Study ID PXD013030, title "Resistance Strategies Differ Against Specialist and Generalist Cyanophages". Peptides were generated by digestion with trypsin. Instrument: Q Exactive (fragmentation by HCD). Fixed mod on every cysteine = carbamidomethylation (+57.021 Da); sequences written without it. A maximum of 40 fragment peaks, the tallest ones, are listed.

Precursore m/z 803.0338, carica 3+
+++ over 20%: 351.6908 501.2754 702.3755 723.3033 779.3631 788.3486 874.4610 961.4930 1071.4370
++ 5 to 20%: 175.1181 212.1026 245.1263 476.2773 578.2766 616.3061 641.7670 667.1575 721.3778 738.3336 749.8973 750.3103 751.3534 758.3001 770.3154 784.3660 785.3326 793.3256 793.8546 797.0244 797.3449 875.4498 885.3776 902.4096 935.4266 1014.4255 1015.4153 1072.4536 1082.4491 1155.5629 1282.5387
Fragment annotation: none made
ID: unassigned
Observed mass: 2406.080 Da